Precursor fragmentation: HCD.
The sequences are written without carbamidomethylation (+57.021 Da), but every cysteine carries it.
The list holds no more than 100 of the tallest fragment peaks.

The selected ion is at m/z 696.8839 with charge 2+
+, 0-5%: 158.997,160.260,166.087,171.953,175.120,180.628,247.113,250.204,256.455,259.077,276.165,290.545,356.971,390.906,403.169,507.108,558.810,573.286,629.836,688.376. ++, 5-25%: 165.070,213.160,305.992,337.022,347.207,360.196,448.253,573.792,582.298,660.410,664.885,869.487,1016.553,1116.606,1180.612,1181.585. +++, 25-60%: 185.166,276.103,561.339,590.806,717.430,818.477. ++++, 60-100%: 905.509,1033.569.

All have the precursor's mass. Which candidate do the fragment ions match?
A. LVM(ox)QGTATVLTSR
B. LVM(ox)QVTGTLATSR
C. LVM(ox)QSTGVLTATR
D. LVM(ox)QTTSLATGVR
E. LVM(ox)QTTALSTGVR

(C)
Matches (b and y ions) = 7 for A, 8 for B, 14 for C, 7 for D and 7 for E.

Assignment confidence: 99%
Fragment ions: 175.12 -> y1; 185.17 -> a2; 213.16 -> b2; 247.11 -> internal-VM(ox); 276.10 -> internal-M(ox)Q; 276.17 -> y2; 347.21 -> y3; 360.20 -> b3; 448.25 -> y4; 558.81 -> y11-CH4SO^2+; 561.34 -> y5; 582.30 -> y11-NH3^2+; 590.81 -> y11^2+; 660.41 -> y6; 664.89 -> parent-CH4SO^2+; 688.38 -> parent-NH3^2+; 717.43 -> y7; 818.48 -> y8; 905.51 -> y9; 1016.55 -> y10-NH3; 1033.57 -> y10; 1116.61 -> y11-CH4SO; 1180.61 -> y11